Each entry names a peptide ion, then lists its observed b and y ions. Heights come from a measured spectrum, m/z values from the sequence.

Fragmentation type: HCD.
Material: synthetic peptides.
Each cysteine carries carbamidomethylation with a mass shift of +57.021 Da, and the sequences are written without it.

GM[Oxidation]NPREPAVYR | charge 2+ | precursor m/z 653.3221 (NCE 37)
175.12 100 y(1)
205.06 10 b(2)
338.18 12 y(2)
437.25 8 y(3)
445.75 4 y(7)^2
494.27 53 y(8)^2
551.29 19 y(9)^2
605.34 100 y(5)
701.30 6 b(6)
734.38 48 y(6)
869.39 12 b(8)
968.46 28 b(9)
987.54 7 y(8)

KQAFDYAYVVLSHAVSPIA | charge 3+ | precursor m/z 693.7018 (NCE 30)
110.07 9 H immonium
203.14 15 y(2)
257.16 1 b(2)
300.19 41 y(3)
328.20 3 b(3)
387.22 47 y(4)
412.70 5 b(7)^2
475.27 3 b(4)
494.23 7 b(8)^2
543.77 12 b(9)^2
590.29 8 b(5)
593.30 5 b(10)^2
649.84 4 b(11)^2
694.39 24 y(7)
761.89 17 b(13)^2
781.42 3 y(8)
797.41 71 b(14)^2
824.39 21 b(7)
846.94 65 b(15)^2
876.45 5 y(16)^2
890.46 100 b(16)^2
894.50 3 y(9)
938.98 1 b(17)^2
987.46 20 b(8)
993.57 4 y(10)
995.53 4 b(18)^2
1086.53 13 b(9)
1185.59 7 b(10)
1298.68 4 b(11)
1385.71 3 b(12)

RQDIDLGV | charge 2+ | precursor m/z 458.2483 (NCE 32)
118.09 20 y(1)
175.11 27 y(2)
285.17 2 b(2)
288.19 2 y(3)
314.66 1 b(5)^2
400.19 12 b(3)
513.28 7 b(4)
628.30 100 b(5)
741.39 18 b(6)
798.41 27 b(7)

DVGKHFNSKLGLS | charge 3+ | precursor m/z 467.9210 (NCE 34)
106.05 47 y(1)
110.07 25 H immonium
215.10 25 b(2)
219.13 12 y(2)
389.24 3 y(4)
400.22 6 b(4)
433.24 6 y(8)^2
501.77 78 y(9)^2
507.26 6 b(9)^2
517.33 6 y(5)
537.28 6 b(5)
563.80 3 b(10)^2
565.82 6 y(10)^2
592.31 9 b(11)^2
594.33 100 y(11)^2
604.37 12 y(6)
643.86 3 y(12)^2
648.86 6 b(12)^2
718.41 12 y(7)
865.48 12 y(8)
1002.54 3 y(9)